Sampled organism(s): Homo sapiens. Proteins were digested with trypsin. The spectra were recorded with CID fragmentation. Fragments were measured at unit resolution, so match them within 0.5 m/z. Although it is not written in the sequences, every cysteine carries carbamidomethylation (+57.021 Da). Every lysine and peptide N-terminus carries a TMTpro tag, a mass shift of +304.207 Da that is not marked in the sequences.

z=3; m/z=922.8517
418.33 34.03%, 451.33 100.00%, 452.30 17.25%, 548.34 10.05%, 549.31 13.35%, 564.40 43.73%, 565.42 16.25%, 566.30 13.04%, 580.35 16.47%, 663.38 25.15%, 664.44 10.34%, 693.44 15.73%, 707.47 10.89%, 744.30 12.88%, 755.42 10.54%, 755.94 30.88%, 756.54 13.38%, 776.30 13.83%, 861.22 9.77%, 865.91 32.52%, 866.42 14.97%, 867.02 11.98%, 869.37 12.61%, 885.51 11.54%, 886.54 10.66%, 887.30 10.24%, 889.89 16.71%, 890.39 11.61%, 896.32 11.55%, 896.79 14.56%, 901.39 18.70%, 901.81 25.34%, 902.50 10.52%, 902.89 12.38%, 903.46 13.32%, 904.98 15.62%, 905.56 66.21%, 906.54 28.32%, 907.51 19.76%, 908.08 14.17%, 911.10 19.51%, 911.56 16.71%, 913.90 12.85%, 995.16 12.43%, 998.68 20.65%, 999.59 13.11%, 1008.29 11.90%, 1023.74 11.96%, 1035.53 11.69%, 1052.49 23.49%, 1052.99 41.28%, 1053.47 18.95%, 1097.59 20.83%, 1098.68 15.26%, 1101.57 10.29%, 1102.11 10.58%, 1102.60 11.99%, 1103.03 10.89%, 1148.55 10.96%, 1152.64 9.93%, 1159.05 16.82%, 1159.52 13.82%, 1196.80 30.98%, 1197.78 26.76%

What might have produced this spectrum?
IPEQIIVVDSSM(+15.99)VENEVIK 99%

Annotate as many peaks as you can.
418.33,b_1
451.33,y_1
452.30,y_1 13C
564.40,y_2
565.42,y_2 13C
663.38,y_3
664.44,y_3 13C
755.42,b_4-NH3
866.42,b_13++
885.51,b_5
906.54,y_5
907.51,y_5 13C
998.68,b_6
999.59,b_6 13C
1035.53,y_6
1052.99,b_16++
1102.11,b_17++
1196.80,b_8
1197.78,b_8 13C

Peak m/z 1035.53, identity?
The peak at m/z 1035.53 is y_6: the last 6 residues (ENEVIK), charge 1+.

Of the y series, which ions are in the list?
y1, y2, y3, y5 and y6.

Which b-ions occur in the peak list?
b1, b5, b6, b8, b13, b16 and b17.